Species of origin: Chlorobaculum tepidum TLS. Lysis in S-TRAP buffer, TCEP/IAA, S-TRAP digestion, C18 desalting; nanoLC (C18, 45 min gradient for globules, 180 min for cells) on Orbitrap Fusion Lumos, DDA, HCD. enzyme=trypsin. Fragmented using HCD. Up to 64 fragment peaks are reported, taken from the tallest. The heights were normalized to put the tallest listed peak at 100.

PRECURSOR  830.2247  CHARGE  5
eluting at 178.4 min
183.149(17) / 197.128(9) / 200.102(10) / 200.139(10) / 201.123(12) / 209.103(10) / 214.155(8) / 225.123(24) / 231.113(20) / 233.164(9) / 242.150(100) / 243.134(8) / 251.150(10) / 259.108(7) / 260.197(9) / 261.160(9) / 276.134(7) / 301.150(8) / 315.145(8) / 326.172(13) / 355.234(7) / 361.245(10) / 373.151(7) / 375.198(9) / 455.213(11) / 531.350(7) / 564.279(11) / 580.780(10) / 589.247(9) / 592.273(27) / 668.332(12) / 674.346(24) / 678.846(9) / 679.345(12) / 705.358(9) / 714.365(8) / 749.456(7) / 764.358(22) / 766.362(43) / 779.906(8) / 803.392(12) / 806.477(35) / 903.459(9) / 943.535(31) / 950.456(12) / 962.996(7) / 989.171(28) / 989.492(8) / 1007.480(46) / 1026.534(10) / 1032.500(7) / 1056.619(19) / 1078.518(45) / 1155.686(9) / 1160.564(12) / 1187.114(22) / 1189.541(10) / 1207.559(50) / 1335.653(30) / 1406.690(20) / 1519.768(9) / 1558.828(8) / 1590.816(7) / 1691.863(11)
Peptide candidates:
#1 TAQFDLENLHNNTELGIHAASVGGSWQTVIHGFAGLTLK	90%
Modifications: none
Elemental formula: C185H284N52O57
Intensity explained: 14%
Protein match: Glycosyl hydrolase, family 65 (CT0838, Q8KE52)
Position in protein: 679-717
Protein's organism: Chlorobaculum tepidum
Neutral mass: 4146.087 Da
Residues the ladder does not order: T1-Q3, F4-L9, H10-T28, F33-A34, G35-L36, L38-K39
Assignments:
183.149(17) <n/a> / 197.128(9) <n/a> / 200.102(10) <n/a> / 200.139(10) <n/a> / 201.123(12) <n/a> / 209.103(10) <n/a> / 214.155(8) <n/a> / 225.123(24) <n/a> / 231.113(20) <n/a> / 233.164(9) <n/a> / 242.150(100) <n/a> / 243.134(8) <n/a> / 251.150(10) <n/a> / 259.108(7) <n/a> / 260.197(9) <y2> / 261.160(9) <n/a> / 276.134(7) <n/a> / 301.150(8) <b3> / 315.145(8) <n/a> / 326.172(13) <n/a> / 355.234(7) <n/a> / 361.245(10) <y3> / 373.151(7) <n/a> / 375.198(9) <n/a> / 455.213(11) <n/a> / 531.350(7) <y5> / 564.279(11) <n/a> / 580.780(10) <n/a> / 589.247(9) <n/a> / 592.273(27) <n/a> / 668.332(12) <n/a> / 674.346(24) <n/a> / 678.846(9) <n/a> / 679.345(12) <n/a> / 705.358(9) <n/a> / 714.365(8) <n/a> / 749.456(7) <y7> / 764.358(22) <n/a> / 766.362(43) <n/a> / 779.906(8) <n/a> / 803.392(12) <n/a> / 806.477(35) <y8> / 903.459(9) <n/a> / 943.535(31) <y9> / 950.456(12) <n/a> / 962.996(7) <n/a> / 989.171(28) <n/a> / 989.492(8) <n/a> / 1007.480(46) <n/a> / 1026.534(10) <n/a> / 1032.500(7) <b9> / 1056.619(19) <y10> / 1078.518(45) <n/a> / 1155.686(9) <y11> / 1160.564(12) <n/a> / 1187.114(22) <n/a> / 1189.541(10) <n/a> / 1207.559(50) <n/a> / 1335.653(30) <n/a> / 1406.690(20) <n/a> / 1519.768(9) <n/a> / 1558.828(8) <n/a> / 1590.816(7) <n/a> / 1691.863(11) <n/a>
Probably co-isolated: IQIPLDEHPTIEQLTALAKEAGFEGEIAER (4+, m/z 830.43): 242.15 b2, 355.23 b3, 375.20 y3, 674.35 y6, 803.39 y7, 950.46 y8, 1007.48 y9, 1078.52 y10, 1207.56 y11, 1335.65 y12, 1406.69 y13, 1519.77 y14, 1590.82 y15, 1691.86 y16